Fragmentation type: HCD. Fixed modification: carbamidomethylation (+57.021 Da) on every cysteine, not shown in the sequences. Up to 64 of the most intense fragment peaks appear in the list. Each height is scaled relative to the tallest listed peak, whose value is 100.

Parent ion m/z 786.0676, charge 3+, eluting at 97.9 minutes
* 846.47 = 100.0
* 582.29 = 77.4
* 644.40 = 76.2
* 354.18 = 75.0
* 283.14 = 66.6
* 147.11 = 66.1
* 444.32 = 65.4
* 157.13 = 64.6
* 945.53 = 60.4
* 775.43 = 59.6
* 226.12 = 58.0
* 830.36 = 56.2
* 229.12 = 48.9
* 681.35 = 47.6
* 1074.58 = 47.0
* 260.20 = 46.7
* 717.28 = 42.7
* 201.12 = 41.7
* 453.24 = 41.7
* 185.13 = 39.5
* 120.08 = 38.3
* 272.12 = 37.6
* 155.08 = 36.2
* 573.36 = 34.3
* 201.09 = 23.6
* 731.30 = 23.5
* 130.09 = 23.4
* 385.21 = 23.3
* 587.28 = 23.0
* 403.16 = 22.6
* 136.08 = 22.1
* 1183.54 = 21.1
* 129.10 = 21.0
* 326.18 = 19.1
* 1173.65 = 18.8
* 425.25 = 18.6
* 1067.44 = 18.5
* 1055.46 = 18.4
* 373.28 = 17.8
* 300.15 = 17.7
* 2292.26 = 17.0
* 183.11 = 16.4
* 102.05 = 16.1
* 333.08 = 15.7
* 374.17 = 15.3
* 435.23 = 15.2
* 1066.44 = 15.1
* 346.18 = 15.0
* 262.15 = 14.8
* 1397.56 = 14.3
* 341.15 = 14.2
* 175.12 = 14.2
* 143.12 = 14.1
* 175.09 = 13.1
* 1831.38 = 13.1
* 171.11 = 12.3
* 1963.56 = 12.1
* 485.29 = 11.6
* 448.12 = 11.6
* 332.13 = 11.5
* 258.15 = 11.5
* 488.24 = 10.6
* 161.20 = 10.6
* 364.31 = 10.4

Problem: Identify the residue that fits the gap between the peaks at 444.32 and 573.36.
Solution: They sit 129.04 apart, and that matches glutamate (E) (residue mass 129.04).

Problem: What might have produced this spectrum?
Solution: AIDDGCVVPGAGAVEVAMAEALIK
Confidence: 99%

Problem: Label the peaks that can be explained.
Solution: 147.11 [y1] | 260.20 [y2] | 373.28 [y3] | 444.32 [y4] | 573.36 [y5] | 644.40 [y6] | 775.43 [y7] | 846.47 [y8] | 945.53 [y9] | 1074.58 [y10] | 1173.65 [y11] | 185.13 [b2] | 300.15 [b3] | 731.30 [b7] | 830.36 [b8] | 1055.46 [b11] | 1183.54 [b13] | 129.10 [y1-H2O] | 130.09 [y1-NH3] | 157.13 [a2] | 143.12 [AV-CO internal] | 155.08 [PG internal] | 171.11 [AV internal] | 201.09 [AE internal] | 201.12 [ID-CO internal] | 226.12 [PGA internal] | 229.12 [ID internal] | 272.12 [AEA internal] | 283.14 [PGAG internal] | 332.13 [MAE internal] | 333.08 [DGC internal] | 354.18 [PGAGA internal] | 385.21 [AEAL internal] | 403.16 [AMAE internal] | 453.24 [PGAGAV internal] | 102.05 [immonium E]

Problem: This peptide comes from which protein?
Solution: T-complex protein 1 subunit zeta (CCT6A, P40227), residues 401 to 424.

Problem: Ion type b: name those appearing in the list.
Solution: b2, b3, b7, b8, b11 and b13.